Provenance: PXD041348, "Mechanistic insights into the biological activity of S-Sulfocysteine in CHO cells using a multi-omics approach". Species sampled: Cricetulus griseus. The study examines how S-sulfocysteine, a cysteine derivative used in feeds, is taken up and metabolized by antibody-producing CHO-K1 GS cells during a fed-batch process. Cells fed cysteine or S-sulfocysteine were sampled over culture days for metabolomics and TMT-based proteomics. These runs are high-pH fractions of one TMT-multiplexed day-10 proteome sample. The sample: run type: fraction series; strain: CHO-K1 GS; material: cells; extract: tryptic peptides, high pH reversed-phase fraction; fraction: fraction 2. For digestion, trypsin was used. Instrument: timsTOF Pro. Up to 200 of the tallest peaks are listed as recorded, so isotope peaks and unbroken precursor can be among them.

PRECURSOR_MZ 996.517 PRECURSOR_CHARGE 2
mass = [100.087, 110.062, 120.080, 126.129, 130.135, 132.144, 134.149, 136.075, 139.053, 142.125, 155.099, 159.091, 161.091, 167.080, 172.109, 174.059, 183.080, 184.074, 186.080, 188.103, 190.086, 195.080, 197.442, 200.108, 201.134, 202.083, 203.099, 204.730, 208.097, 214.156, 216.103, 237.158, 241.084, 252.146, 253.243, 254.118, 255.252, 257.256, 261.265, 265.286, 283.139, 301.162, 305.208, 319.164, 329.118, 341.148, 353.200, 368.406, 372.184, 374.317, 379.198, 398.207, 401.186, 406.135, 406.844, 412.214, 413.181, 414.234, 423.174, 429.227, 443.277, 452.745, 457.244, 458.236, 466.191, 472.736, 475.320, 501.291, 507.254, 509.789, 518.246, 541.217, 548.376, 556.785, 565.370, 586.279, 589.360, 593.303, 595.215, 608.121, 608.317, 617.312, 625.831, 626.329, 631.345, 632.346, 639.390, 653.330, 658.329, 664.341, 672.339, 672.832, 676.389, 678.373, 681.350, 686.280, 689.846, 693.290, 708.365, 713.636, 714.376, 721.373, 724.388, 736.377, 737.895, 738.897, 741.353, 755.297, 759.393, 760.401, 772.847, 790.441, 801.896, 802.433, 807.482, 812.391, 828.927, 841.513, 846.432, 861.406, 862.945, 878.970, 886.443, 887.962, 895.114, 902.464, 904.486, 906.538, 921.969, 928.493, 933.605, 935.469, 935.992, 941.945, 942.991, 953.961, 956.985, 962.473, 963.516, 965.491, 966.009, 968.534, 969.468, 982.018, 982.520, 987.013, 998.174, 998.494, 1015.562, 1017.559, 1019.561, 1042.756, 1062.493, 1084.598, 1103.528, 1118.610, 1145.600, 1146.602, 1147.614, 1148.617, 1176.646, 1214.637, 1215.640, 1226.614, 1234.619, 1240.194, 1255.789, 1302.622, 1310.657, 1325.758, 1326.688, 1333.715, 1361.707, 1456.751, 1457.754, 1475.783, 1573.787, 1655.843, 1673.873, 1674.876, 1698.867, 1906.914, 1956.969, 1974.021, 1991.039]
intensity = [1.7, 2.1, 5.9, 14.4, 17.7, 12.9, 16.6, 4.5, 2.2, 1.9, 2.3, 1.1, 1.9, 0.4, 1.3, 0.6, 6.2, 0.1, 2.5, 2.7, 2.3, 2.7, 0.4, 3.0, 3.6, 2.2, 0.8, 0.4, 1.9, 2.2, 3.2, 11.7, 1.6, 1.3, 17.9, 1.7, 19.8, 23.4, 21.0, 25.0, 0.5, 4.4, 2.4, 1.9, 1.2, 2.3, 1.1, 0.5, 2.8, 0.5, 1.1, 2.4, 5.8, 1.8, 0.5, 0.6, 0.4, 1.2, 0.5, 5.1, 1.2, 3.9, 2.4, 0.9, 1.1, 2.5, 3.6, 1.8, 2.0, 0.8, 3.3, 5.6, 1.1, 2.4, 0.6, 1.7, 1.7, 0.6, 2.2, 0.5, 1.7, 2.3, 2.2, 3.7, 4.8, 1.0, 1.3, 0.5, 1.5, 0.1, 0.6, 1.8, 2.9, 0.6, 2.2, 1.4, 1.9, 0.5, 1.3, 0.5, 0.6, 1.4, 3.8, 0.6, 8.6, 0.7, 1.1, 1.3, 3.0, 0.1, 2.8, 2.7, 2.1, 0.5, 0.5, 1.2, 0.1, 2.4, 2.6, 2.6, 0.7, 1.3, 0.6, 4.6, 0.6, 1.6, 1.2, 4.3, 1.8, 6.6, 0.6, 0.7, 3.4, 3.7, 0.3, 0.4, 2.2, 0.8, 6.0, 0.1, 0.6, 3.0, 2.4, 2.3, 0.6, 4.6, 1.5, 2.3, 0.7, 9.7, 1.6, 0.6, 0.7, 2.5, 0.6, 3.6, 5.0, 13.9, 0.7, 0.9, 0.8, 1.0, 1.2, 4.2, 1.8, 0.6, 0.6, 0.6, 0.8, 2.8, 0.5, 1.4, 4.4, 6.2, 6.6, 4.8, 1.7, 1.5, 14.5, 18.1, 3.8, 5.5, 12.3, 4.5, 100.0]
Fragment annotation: y3 +TQA 319.164; y5 +QA 518.246; y6 +L 631.345; y7 +Q 759.393; y8 +S 846.432; b2 +[TMTpro]-GI 475.320; b3 +N 589.360; b4 +S 676.389; b5 +N 790.441; b6 +N 904.486; b7 +L 1017.559; b8 +E 1146.602; b10 +SQ 1361.707; b13 +LQA 1673.873; y4-H2O 372.184; b9-H2O 1215.640; b11-H2O 1456.751; b11-NH3 1457.754; b13-H2O 1655.843; a8 1118.610; reporter 126.129; reporter 130.135; reporter 132.144; reporter 134.149; y6 13C 632.346; y7 13C 760.401; b8 13C 1147.614; b8 13C2 1148.617; b13 13C 1674.876
Candidate peptides:
1) [TMTpro]-GINSNNLESQLQATQA - 90%
Chemical formula: C76[13C]7H139N23[15N]2O31; Protein's organism: Cricetulus griseus; Neutral mass: 1991.019 Da; Peptide ends: one end was not made by the enzyme; Order not fixed by the main ion series: G1-I2, Q12-A13, T14-A16